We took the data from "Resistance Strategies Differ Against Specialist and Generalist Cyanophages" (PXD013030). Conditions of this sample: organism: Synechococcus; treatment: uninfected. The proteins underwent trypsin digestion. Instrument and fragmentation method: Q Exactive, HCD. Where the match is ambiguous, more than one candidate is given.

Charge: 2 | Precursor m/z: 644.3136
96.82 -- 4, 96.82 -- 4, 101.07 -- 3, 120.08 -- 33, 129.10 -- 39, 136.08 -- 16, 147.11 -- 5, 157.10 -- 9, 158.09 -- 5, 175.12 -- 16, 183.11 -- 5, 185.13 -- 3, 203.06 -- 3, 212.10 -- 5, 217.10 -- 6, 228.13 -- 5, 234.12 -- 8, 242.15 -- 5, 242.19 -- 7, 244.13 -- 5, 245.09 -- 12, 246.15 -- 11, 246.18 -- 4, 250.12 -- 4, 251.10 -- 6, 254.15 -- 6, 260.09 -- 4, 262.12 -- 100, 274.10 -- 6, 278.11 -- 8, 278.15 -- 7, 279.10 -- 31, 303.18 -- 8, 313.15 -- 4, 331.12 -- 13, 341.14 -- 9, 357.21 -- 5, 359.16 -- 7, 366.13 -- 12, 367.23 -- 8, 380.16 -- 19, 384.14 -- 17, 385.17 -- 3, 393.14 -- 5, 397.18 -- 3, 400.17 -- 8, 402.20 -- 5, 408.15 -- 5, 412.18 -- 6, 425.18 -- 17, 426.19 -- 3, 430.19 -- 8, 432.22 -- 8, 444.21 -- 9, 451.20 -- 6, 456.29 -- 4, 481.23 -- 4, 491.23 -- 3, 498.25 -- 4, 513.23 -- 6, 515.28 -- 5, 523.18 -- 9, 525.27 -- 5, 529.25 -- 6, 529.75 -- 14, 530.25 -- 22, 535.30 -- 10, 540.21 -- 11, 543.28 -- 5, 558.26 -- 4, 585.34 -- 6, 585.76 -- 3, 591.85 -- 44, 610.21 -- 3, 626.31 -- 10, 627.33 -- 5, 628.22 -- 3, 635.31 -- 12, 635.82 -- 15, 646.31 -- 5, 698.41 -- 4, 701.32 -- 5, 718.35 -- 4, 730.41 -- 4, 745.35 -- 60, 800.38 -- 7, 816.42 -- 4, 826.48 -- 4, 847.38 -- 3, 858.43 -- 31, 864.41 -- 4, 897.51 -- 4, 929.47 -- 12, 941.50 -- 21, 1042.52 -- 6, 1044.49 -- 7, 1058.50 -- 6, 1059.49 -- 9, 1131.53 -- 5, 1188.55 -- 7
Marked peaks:
175.12,y1 +R
303.18,y2 +Q
432.22,y3 +E
745.35,y6 +TPD
858.43,y7 +L
929.47,y8 +A
1044.49,y9 +D
1131.53,y10 +S
1188.55,y11 +G
157.10,b2 +VG
244.13,b3 +S
359.16,b4 +D
430.19,b5 +A
543.28,b6 +L
158.09,y1-17
585.76,y11-18^2+
341.14,b4-18
412.18,b5-18
525.27,b6-18
626.31,b7-18
129.10,a2
402.20,a5
515.28,a6
635.31,precursor-18^2+
260.09,internal GSD
274.10,internal SDA
331.12,internal GSDA
101.07,immonium Q
Sequence: VGSDALTPDEQR - 99%
Calculated monoisotopic mass: 1286.6103 Da | Share of listed intensity explained: 31% | Cleavages seen: 9 of 11 | Precursor neutral mass: 1286.613 Da